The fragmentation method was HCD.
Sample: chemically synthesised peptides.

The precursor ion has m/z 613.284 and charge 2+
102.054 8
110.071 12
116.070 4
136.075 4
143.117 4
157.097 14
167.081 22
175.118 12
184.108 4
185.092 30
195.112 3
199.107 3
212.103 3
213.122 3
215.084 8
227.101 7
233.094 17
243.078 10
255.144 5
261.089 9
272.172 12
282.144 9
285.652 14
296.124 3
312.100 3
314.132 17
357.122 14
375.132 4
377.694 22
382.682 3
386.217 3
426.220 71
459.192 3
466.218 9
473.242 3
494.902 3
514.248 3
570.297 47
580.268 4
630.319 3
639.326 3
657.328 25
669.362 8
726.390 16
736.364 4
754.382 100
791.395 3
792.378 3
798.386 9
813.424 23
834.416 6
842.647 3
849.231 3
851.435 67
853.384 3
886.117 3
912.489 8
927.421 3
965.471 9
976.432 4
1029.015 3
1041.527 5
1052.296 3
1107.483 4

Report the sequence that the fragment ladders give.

Precursor record: m/z 613.284 | charge 2+ | neutral mass 1224.553 Da.

The y-ion series, read from the C-terminus, with a start of 19.018 (water plus a proton):
y1 175.118: +156.100 = R
y2 272.172: +97.054 = P
y3 386.217: +114.045 = N
y4 473.242: +87.025 = S
y5 570.297: +97.055 = P
y6 657.328: +87.031 = S
y7 754.382: +97.054 = P
y8 851.435: +97.053 = P
y9 965.471: +114.036 = N
From the last y ion to the intact peptide (MH+): 260.09 = a gap consistent with E + M

b series, read from the N-terminus, beginning at a proton (1.007):
b2 261.089: +260.082 = a gap consistent with E + M
b3 375.132: +114.043 = N

That gives <260.082>NPPSPSNPR; these steps do not settle the rest.

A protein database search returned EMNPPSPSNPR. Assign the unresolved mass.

260.082: EM, 260.083 by calculation
Its calculated mass is 1224.556 Da, and the precursor gives 1224.553.

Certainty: confident, 99%
Peak annotations: a1 (102.054), int. PS-CO (157.097), int. PS-H2O (167.081), y1 (175.118), int. NP-CO (184.108), int. PS (185.092), int. PP (195.112), int. NP (212.103), a2 (233.094), b2-H2O (243.078), y2-NH3 (255.144), b2 (261.089), y2 (272.172), int. PPS (282.144), y5^2 (285.652), b3-H2O (357.122), b3 (375.132), y7^2 (377.694), y3 (386.217), y8^2 (426.220), y4 (473.242), y5 (570.297), int. PPSPSN (580.268), y6 (657.328), y7-H2O (736.364), y7 (754.382), y8 (851.435), y9 (965.471)